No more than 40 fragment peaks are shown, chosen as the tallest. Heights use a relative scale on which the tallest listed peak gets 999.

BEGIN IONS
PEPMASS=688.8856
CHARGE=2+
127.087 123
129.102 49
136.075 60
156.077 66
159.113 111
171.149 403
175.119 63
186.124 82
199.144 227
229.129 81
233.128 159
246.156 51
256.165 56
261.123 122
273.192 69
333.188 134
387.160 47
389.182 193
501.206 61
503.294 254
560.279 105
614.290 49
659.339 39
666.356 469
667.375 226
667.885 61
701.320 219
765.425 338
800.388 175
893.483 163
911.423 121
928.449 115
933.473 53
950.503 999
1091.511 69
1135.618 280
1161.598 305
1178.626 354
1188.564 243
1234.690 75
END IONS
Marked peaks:
175.119: y1 +R
246.156: y2 +A
333.188: y3 +S
503.294: y5 +GL
666.356: y6 +Y
765.425: y7 +V
893.483: y8 +Q
950.503: y9 +G
1178.626: y11 +GK(carb)
199.144: b2 +VV
256.165: b3 +G
229.129: y2-NH3
933.473: y9-NH3
1161.598: y11-NH3
171.149: a2
136.075: Y immonium
Leading candidate: VVGK(carb)GQVYGLSAR
Probability correct: 90%
Lower-ranked matches: none close
Theoretical neutral mass: 1375.7572 Da; Precursor mass error: -0.4 ppm; Matched intensity: 58%; Bonds covered: 10 of 12; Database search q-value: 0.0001; Taxon: Pseudomonas aeruginosa

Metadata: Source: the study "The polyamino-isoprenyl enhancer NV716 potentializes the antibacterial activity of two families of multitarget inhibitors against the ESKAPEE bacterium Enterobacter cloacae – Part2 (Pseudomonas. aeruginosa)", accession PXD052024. Species: Pseudomonas aeruginosa BWHPSA046. Experimental condition: strain: PAO1; material: total cell lysate; extract: streptavidin enrichment of desthiobiotin-clicked proteins. For digestion, trypsin was used. Run on Q Exactive Plus. Fragments with a clear isotope pattern were recalculated as singly charged ions.